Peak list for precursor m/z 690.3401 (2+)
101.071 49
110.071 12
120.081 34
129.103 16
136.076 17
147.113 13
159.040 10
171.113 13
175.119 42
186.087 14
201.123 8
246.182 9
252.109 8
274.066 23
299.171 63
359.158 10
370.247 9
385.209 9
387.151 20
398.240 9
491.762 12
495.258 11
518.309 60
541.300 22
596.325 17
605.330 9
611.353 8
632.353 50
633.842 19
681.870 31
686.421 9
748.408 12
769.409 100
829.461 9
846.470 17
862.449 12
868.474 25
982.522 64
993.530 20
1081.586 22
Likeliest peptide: (carb)-DDLFNTNASIVK
Probability correct: 0.80
Not ruled out: something else 0.20
Fragment ions:
120.081 → immonium F
274.066 → b2+
387.151 → b3+
993.530 → y9+
846.470 → y8+
129.103 → y1-H2O+
147.113 → y1+
359.158 → a3+
159.040 → b1+
246.182 → y2+

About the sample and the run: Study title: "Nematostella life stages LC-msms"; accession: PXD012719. The biological source of the sample is Nematostella vectensis. The protease here was trypsin. Spectra were recorded on Q Exactive using HCD fragmentation.